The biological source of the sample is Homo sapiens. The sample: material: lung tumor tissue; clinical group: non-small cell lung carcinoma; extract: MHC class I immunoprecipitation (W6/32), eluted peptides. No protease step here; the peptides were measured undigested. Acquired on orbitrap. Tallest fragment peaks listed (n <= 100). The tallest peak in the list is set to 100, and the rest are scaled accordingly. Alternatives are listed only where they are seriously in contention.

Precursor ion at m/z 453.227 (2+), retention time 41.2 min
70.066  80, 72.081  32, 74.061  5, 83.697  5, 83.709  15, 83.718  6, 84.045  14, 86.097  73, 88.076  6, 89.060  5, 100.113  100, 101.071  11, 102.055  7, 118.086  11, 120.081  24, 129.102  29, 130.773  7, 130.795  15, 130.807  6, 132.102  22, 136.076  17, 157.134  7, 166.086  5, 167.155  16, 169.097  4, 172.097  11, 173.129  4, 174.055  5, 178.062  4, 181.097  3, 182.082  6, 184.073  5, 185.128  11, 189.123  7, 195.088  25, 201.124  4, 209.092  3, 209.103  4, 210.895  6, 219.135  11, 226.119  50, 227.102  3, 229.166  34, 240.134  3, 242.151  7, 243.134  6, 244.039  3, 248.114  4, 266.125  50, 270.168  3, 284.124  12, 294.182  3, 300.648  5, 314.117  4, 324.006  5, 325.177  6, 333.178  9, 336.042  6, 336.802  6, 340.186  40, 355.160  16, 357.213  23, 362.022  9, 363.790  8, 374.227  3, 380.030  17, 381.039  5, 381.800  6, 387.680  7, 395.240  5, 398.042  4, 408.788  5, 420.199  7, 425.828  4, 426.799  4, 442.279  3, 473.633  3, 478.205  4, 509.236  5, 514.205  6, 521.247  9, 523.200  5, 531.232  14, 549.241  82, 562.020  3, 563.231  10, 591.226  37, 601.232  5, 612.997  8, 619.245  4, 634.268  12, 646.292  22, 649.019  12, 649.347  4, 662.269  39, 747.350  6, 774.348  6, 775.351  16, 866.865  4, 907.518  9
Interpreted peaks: 132.102 y1 +L; 357.213 y3 +PQ; 195.088 b2 +GH; 266.125 b3 +A; 420.199 b5 +PG; 549.241 b6 +E; 646.292 b7 +P; 774.348 b8 +Q; 387.680 b8++; 242.151 y2-H2O; 243.134 y2-NH3; 340.186 y3-NH3; 248.114 b3-H2O; 531.232 b6-H2O; 521.247 a6; 226.119 int APG; 284.124 int PGE; 355.160 int EPQ; 509.236 int PGEPQ; 70.066 immonium P; 84.045 immonium E-H2O; 86.097 immonium L/I; 101.071 immonium Q; 102.055 immonium E
Top candidate: GHAPGEPQL, probability 0.99
Modifications: none; Chemical formula: C39H60N12O13; Calculated monoisotopic mass: 904.4403 Da; Explained intensity: 44%; Bonds covered: 6 of 8; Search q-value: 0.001